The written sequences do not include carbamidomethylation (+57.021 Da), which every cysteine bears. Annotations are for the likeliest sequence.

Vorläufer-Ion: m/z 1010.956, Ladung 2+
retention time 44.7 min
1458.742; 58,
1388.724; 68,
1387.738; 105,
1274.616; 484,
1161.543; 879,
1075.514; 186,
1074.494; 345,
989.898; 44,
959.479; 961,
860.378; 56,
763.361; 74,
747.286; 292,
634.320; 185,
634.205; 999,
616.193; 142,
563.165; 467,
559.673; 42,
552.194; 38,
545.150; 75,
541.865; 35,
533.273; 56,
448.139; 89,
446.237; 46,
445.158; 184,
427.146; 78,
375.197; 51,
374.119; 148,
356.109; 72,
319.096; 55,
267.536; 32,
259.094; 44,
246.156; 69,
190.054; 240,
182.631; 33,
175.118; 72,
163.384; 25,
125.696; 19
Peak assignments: 175.118: y1, 246.156: y2, 375.197: y3, 446.237: y4, 533.273: y5, 634.320: y6, 763.361: y7, 959.479: y9, 1074.494: y10, 1161.543: y11, 1274.616: y12, 1458.742: y14, 190.054: b1, 319.096: b2, 448.139: b3, 563.165: b4, 634.205: b5, 747.286: b6, 860.378: b7, 545.150: b4-H2O, 616.193: b5-H2O, 259.094: int EE, 356.109: int EED-H2O, 374.119: int EED, 445.158: int EEDA
Best hit: [Acetyl]-M[Oxidation]EEDALLSDPVETSAEAR (confident, 99%)
Modified residues: acetylation on the N-terminus and oxidation on M1 | Molecular formula: C82H133N21O36S | Calculated mass: 2019.8943 Da | Explained intensity: 90% | Source protein: Rho GTPase-activating protein 36 (ARHGAP36, Q6ZRI8) | Taxon: Homo sapiens | Observed mass: 2019.897 Da | Residues the ladder does not order: P10-V11

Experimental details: Taxon: Homo sapiens. The peptides come from proteins digested with trypsin. MS/MS fragmentation: HCD.